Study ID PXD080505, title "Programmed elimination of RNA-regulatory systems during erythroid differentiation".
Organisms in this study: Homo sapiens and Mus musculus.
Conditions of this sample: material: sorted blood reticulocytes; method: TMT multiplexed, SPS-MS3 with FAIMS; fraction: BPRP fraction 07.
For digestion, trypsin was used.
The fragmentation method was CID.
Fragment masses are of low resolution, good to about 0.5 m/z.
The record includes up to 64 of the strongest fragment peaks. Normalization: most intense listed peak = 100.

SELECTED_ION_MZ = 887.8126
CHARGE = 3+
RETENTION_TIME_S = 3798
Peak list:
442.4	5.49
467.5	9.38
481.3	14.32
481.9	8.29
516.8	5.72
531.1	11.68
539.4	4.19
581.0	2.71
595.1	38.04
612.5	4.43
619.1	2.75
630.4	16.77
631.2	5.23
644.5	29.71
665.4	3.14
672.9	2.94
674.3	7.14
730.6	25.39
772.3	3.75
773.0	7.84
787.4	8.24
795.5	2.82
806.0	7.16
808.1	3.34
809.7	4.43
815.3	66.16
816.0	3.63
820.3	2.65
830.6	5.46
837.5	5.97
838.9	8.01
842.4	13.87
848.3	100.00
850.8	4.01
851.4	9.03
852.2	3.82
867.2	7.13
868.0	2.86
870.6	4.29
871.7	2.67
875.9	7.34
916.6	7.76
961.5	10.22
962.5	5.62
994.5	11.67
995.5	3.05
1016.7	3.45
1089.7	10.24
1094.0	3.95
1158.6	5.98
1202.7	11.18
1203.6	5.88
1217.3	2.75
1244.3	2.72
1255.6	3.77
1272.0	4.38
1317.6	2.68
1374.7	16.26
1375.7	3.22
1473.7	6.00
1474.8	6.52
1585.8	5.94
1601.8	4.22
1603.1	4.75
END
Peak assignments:
674.3 y6
830.6 y7
961.5 y8
1089.7 y9
1202.7 y10
1317.6 y11
1374.7 y12
1473.7 y13
1601.8 y14
1016.7 y18^2
442.4 b2
630.4 b4
531.1 b8^2
595.1 b9^2
644.5 b10^2
672.9 b11^2
730.6 b12^2
787.4 b13^2
916.6 b15^2
994.5 b16^2
815.3 b20^3
848.3 b21^3
612.5 b4-18
481.3 b7^2 or y8^2
631.2 b4 iso1
962.5 y8 iso1
1203.6 y10 iso1
1375.7 y12 iso1
1474.8 y13 iso1
Best candidate: [+229.1629]-VLSTPPHVQVGDIQMRPTEQVT
How sure: 98%
Theoretical neutral mass: 2660.4159 Da
Error: +0.0 ppm
Matched intensity: 71%
Backbone bonds with an ion: 13 of 21
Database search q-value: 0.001
Source protein: Dehydrogenase/reductase SDR family member 11 (Dhrs11, Q3U0B3)
Residues: 239-260
Termini: one end was not made by the enzyme
Stretches of unproven order: V1-L2, S3-T4, P5-V8, P17-Q20